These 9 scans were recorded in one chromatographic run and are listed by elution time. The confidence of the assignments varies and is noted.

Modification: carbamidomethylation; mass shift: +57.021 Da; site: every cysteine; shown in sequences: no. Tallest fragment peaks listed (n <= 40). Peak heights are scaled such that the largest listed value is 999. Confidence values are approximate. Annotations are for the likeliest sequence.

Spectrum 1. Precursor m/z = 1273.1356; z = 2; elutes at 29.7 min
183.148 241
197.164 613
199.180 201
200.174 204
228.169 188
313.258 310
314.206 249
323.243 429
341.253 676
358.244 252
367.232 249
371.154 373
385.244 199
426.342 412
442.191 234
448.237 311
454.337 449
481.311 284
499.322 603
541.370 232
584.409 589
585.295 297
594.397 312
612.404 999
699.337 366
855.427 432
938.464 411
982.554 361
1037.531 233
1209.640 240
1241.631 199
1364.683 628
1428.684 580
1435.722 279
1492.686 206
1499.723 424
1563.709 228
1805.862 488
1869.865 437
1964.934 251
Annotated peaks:
b6 612.404
b3 341.253
a6 584.409
y13-CH4SO 1428.684
b4 454.337
y18-CH4SO 1869.865
y8 855.427
b3-H2O 323.243
y14-CH4SO 1499.723
a4 426.342
y9-CH4SO 938.464
internal-PSAD 371.154
y6 699.337
b10 982.554
b6-H2O 594.397
y4 448.237
a3 313.258
y5 585.295
internal-IIS 314.206
internal-PSADA 442.191
y10-CH4SO 1037.531
b5 541.370
y14 1563.709
y13 1492.686
a2 200.174
internal-IISA 385.244
b2 228.169
Putative peptide: KVIISAPSADAPM(ox)FVM(ox)GVNHETAK
Match confidence: very likely
Theoretical neutral mass: 2544.2716 Da; Share of listed intensity explained: 69%; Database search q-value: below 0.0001; Source protein: Glyceraldehyde-3-phosphate dehydrogenase (Fjoh_4590, A5FB24); Measured neutral mass: 2544.257 Da

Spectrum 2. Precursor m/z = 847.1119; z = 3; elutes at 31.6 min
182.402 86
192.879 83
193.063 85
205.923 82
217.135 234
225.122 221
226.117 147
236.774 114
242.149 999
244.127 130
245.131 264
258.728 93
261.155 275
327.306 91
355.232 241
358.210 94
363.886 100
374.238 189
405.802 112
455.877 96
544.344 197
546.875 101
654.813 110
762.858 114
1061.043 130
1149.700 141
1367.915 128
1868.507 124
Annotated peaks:
b2 242.149
y2 261.155
internal-IM 245.131
b3 355.232
internal-IM-CO 217.135
b2-NH3 225.122
y5 544.344
y3 374.238
y10 1149.700
y2-NH3 244.127
Putative peptide: IQIMIDKGM(ox)DNDKHVLQGLINK
Match confidence: toss-up
Not ruled out: IQIM(ox)IDKGMDNDKHVLQGLINK - long shot
The doubt is over which residue is modified.
Source protein: Aconitase (Fjoh_1951, A5FII7); Measured neutral mass: 2538.314 Da

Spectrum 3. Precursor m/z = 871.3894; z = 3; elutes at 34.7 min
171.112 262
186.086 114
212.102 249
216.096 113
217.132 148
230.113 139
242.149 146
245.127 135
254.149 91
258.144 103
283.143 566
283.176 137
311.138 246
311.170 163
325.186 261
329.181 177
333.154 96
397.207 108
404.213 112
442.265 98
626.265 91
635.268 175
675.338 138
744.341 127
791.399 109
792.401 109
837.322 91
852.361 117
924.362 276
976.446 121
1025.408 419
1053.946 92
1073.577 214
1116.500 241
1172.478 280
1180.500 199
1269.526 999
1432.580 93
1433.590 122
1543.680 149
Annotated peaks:
b2 171.112
b4-H2O 325.186
internal-GAT-H2O 212.102
y10-CH4SO 1116.500
y10 1180.500
y3-H2O 329.181
y14-CH4SO 1543.680
b3 242.149
internal-GAT 230.113
y6 675.338
y8 976.446
y4 404.213
y2-H2O 258.144
b5 442.265
internal-FAN 333.154
Putative peptide: IGATVFANACGPCIGM(ox)WDRDGAEK
Match confidence: very likely
Theoretical neutral mass: 2611.1618 Da; Share of listed intensity explained: 33%; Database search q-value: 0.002; Source protein: Aconitate hydratase A (Fjoh_1952, A5FII8); Measured neutral mass: 2611.146 Da

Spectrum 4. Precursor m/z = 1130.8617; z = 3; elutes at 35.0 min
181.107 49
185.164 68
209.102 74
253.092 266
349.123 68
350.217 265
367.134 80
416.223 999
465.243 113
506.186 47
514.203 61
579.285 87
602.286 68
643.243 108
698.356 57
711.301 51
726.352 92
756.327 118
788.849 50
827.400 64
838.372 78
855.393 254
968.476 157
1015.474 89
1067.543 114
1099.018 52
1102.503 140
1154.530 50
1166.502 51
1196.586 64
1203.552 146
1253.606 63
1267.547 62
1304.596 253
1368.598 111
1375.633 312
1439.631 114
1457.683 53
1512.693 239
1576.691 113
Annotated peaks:
y4 416.223
y14-CH4SO 1375.633
internal-HD 253.092
b3 350.217
b7 855.393
y13-CH4SO 1304.596
y15-CH4SO 1512.693
b8 968.476
y12-CH4SO 1203.552
y11-CH4SO 1102.503
b9 1067.543
y14 1439.631
b4 465.243
y15 1576.691
y13 1368.598
b6 726.352
y10-CH4SO 1015.474
b5 579.285
internal-HDN 367.134
b7-NH3 838.372
internal-HA 209.102
a2 185.164
y6 602.286
b10 1196.586
a7 827.400
b11 1253.606
y12 1267.547
internal-HDNF 514.203
a6 698.356
y11 1166.502
y15(2+) 788.849
internal-HA-CO 181.107
internal-DNFE 506.186
Putative peptide: VIHDNFEIVEGLM(ox)TTVHATTSTQM(ox)TADGPSR
Match confidence: near certain
Theoretical neutral mass: 3389.5868 Da; Share of listed intensity explained: 91%; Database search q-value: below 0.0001; Source protein: Glyceraldehyde-3-phosphate dehydrogenase (Fjoh_4590, A5FB24); Measured neutral mass: 3389.563 Da

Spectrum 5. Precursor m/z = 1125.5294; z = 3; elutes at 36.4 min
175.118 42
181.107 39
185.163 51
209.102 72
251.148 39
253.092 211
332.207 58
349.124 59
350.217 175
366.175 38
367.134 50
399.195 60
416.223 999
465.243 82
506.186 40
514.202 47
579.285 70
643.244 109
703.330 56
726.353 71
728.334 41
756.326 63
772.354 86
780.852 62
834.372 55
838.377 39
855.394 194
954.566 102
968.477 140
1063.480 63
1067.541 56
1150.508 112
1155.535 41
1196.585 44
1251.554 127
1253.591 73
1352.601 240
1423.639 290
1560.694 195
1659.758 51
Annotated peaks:
y4 416.223
y14 1423.639
y13 1352.601
internal-HD 253.092
y15 1560.694
b7 855.394
b3 350.217
b8 968.477
y12 1251.554
y11 1150.508
b4 465.243
internal-HA 209.102
b6 726.353
b5 579.285
y10 1063.480
y15(2+) 780.852
y4-NH3 399.195
b3-H2O 332.207
b9 1067.541
y7 703.330
y8 834.372
y16 1659.758
a2 185.163
internal-HDN 367.134
internal-HDNF 514.202
b10 1196.585
y1 175.118
internal-DNFE 506.186
internal-HA-CO 181.107
internal-IH 251.148
internal-IHD 366.175
Putative peptide: VIHDNFEIVEGLM(ox)TTVHATTSTQMTADGPSR
Match confidence: near certain
Theoretical neutral mass: 3373.5919 Da; Share of listed intensity explained: 86%; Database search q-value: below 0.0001; Source protein: Glyceraldehyde-3-phosphate dehydrogenase (Fjoh_4590, A5FB24); Measured neutral mass: 3373.566 Da

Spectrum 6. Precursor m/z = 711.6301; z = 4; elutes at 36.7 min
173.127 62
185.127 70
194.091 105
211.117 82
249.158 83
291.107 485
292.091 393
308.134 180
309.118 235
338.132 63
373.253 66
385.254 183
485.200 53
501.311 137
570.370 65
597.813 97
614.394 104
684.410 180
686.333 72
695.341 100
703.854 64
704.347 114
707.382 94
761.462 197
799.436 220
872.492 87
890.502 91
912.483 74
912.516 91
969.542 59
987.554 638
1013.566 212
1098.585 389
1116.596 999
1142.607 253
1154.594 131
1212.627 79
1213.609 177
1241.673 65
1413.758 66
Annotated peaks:
y10 1142.607
y7 799.436
y9 1013.566
y3 385.254
y6 684.410
b10 1154.594
y13(2+) 707.382
y8 912.516
b2 185.127
y13 1413.758
y11 1241.673
y5 570.370
Putative peptide: IAQKIEDNLEYIATVETIDNGKPIR
Match confidence: near certain
Theoretical neutral mass: 2842.5076 Da; Share of listed intensity explained: 24%; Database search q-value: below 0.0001; Source protein: Aldehyde dehydrogenase (Fjoh_2967, A5FFM7); Measured neutral mass: 2842.491 Da

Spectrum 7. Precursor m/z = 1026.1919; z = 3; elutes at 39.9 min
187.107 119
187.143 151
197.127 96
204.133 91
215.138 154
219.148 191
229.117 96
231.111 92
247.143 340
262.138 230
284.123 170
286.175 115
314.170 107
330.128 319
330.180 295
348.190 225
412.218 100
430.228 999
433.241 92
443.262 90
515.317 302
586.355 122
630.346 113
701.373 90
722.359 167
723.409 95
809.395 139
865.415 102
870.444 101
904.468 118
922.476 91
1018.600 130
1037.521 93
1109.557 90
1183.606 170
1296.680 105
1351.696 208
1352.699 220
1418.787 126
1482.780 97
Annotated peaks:
y4 430.228
b2 247.143
b3-H2O 330.180
y2 262.138
b3 348.190
y13 13C 1352.699
y13 1351.696
a2 219.148
internal-PAD 284.123
y11 1183.606
internal-TL 215.138
internal-TL-CO 187.143
internal-TLA 286.175
y6 630.346
internal-LAE 314.170
y4-H2O 412.218
internal-TL-H2O 197.127
internal-VE 229.117
internal-FTLA 433.241
b4-H2O 443.262
y7 701.373
Putative peptide: VFTLAESLGGVESLANHPALMTHASIPADK
Match confidence: very likely
Theoretical neutral mass: 3075.5699 Da; Share of listed intensity explained: 63%; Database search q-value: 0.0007; Source protein: Cystathionine gamma-lyase (Fjoh_0710, A5FM18); Measured neutral mass: 3075.554 Da

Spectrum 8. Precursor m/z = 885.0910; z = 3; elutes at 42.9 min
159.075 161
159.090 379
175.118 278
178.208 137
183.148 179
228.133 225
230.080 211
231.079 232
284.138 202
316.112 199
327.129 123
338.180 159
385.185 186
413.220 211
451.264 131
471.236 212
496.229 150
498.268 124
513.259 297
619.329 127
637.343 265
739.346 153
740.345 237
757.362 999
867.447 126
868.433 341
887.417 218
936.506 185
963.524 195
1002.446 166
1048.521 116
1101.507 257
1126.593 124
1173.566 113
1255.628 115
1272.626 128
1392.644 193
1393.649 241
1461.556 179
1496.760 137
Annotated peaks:
y1 175.118
y9 1101.507
y12 13C 1393.649
y6 740.345
y7 887.417
b3 316.112
y12 1392.644
y8 1002.446
a2 159.075
Putative peptide: GEEYILNLIDTPGHVDFSYEVSR
Match confidence: very likely
Theoretical neutral mass: 2652.2708 Da; Share of listed intensity explained: 23%; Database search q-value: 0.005; Source protein: Elongation factor 4 (lepA, A5FLU8); Measured neutral mass: 2652.251 Da

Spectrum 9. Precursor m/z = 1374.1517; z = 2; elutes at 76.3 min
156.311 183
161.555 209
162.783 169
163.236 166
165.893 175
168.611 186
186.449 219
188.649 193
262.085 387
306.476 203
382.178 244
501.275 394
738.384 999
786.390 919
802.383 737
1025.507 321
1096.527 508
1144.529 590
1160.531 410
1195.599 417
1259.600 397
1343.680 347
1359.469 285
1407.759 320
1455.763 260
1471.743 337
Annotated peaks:
y7-CH4SO 738.384
y7 802.383
y11-CH4SO 1096.527
y12-CH4SO 1195.599
y11 1160.531
y12 1259.600
y4 501.275
b2 262.085
y14 1471.743
y14-CH4SO 1407.759
Putative peptide: NM(ox)VTGAAQMDGAILVVAATDGPM(ox)PQTR
Match confidence: toss-up
Measured neutral mass: 2746.289 Da

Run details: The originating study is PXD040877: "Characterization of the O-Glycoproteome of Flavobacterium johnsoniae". The specimen is from Flavobacterium johnsoniae UW101. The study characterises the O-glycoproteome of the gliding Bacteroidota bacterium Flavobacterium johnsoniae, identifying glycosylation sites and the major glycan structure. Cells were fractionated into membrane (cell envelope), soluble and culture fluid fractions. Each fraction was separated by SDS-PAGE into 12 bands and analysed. Recorded for this sample: strain: UW101; material: soluble fraction; extract: SDS-PAGE gel bands, trypsin digest. The protease used was trypsin. Spectrometer: Orbitrap Fusion Lumos.